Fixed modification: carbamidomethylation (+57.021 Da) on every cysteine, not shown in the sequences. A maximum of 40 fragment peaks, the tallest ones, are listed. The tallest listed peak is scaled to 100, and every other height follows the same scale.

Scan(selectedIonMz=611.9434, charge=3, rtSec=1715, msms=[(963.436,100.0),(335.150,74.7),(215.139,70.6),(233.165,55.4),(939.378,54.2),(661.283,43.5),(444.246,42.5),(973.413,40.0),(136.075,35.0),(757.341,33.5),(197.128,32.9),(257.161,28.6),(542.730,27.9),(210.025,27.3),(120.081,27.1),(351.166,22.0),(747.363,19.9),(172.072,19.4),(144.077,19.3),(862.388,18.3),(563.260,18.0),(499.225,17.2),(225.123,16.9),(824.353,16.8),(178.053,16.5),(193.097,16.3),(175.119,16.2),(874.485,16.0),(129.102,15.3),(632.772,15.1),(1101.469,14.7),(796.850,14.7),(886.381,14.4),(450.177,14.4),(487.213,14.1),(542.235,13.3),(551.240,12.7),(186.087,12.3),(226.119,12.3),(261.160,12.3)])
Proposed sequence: EIGNVGYQSEGHLDCR
Certainty: near certain
Mods: only the fixed ones | Precursor error: -1.5 ppm | Share of listed intensity explained: 47% | Source protein: Protein Shroom2 (Shroom2, A2ALU4) | Location: 386-401 | Taxon: Mus musculus | Neutral mass: 1832.808 Da | Residues the ladder does not order: E1-V5, G11-H12
Annotated peaks: y2 at 335.150 | a2 at 215.139 | y11^2 at 661.283 | y8 at 973.413 | imm. Y at 136.075 | y6 at 757.341 | y9-NH3^2 at 542.730 | GN internal at 172.072 | GN-CO internal at 144.077 | y4 at 563.260 | b2-H2O at 225.123 | y1 at 175.119 | y10^2 at 632.772 | y9 at 1101.469 | y7 at 886.381 | y3 at 450.177 | y8^2 at 487.213 | y9-H2O^2 at 542.235 | y9^2 at 551.240

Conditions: The origin of the sample is Mus musculus. Sample conditions: material: keratinocytes; genotype: Cre-inducible TurboID-MAP3K1 transgenic. Protease for the digest: trypsin. Recorded with HCD fragmentation (instrument: Orbitrap Eclipse).